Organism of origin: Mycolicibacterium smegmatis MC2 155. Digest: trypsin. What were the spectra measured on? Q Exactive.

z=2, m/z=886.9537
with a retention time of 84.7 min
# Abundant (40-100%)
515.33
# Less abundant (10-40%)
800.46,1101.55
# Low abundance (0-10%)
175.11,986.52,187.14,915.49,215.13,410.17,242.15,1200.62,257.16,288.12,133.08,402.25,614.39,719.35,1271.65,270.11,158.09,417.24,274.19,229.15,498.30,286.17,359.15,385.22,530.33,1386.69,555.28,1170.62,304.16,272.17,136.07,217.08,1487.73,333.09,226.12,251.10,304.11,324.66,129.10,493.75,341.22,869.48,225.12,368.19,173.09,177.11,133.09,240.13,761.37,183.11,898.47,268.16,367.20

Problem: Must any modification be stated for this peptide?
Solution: Yes, deamidation on N10.

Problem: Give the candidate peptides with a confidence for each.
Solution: TLATDAVDAN(+0.98)GNVIIER, 0.98

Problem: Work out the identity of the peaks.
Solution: 268.16 b3-H2O, 270.11 internal ATD-H2O, 286.17 b3, 288.12 internal ATD, 304.16 y2, 359.15 internal ATDA, 417.24 y3, 530.33 y4, 555.28 b6-H2O, 800.46 y7, 898.47 y8-NH3, 915.49 y8, 986.52 y9, 1101.55 y10, 1200.62 y11, 1271.65 y12, 1386.69 y13, 1487.73 y14